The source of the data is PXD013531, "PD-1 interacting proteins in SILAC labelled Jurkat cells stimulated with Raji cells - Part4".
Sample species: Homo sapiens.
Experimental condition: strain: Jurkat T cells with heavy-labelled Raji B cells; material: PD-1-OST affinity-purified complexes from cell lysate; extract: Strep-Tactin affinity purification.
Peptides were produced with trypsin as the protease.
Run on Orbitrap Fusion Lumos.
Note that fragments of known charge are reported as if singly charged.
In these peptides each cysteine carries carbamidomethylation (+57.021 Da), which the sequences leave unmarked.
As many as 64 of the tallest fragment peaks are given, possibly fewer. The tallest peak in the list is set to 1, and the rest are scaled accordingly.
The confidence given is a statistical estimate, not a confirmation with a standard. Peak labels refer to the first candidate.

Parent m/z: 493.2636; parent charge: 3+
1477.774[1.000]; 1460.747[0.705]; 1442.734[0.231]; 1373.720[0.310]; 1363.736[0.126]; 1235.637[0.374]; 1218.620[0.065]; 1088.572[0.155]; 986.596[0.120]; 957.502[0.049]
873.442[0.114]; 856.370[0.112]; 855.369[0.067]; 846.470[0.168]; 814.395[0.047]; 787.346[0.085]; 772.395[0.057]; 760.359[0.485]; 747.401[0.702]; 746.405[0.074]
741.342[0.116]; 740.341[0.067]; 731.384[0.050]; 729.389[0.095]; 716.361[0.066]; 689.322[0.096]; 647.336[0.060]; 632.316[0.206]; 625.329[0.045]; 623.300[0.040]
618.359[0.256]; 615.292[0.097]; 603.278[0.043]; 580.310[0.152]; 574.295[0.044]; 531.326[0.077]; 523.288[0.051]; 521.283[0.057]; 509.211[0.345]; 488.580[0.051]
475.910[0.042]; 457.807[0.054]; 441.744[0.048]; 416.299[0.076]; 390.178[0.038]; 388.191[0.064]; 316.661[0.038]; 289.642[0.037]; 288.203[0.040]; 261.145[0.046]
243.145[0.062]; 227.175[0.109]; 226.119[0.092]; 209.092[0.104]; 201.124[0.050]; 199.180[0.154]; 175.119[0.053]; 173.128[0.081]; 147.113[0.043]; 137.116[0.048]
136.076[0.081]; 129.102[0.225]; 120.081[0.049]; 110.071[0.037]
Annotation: {"prec+": 1477.774, "y6+": 747.401, "y10+": 1235.637, "y5+": 618.359, "b5+": 632.316, "y7+": 846.470, "y9+": 1088.572, "y11+": 1363.736, "b5-NH3+": 615.292, "y6-H2O+": 729.389, "b2-NH3+": 226.119, "y4+": 531.326, "y3+": 416.299, "y10-NH3+": 1218.620, "b2+": 243.145, "y1+": 175.119, "b6+": 731.384, "y8-NH3+": 957.502, "immonium F": 120.081, "y2+": 288.203, "b5++": 316.661, "int. FNQ": 390.178}
Call: NKFNQVESDKLR, probability 0.99
Elemental formula: C63H104N20O21
Precursor error: +0.3 ppm
Source protein: Polypeptide N-acetylgalactosaminyltransferase 2 (GALNT2, Q10471)
Position in protein: 102-113
Measured neutral mass: 1476.769 Da
Order not fixed by the main ion series: N4-Q5